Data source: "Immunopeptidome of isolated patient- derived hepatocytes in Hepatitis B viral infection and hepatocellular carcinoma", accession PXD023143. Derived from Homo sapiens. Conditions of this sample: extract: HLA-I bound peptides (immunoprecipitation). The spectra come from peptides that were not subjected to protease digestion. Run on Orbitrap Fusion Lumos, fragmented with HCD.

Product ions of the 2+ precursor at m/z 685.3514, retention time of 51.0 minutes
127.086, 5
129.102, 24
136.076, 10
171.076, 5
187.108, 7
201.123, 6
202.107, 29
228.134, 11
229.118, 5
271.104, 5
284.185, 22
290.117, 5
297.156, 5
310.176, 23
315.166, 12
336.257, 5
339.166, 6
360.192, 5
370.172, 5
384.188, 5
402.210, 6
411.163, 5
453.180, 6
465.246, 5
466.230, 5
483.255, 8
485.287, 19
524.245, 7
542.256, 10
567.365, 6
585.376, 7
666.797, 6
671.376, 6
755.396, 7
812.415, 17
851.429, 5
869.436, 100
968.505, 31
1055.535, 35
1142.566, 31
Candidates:
1) GGLSSVGGGSSTIKY: 99%
Modifications: none
Bonds covered: 7 of 14
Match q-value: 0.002
Precursor neutral mass: 1368.688 Da
Peaks accounted for: 869.436 = y9, 1055.535 = y11, 968.505 = y10, 1142.566 = y12, 310.176 = y2, 812.415 = y8, 315.166 = b4, 228.134 = b3, 136.076 = imm Y, 483.255 = b6-H2O, 187.108 = internal SV, 755.396 = y7, 201.123 = internal LS, 384.188 = b5-H2O, 297.156 = b4-H2O, 851.429 = y9-H2O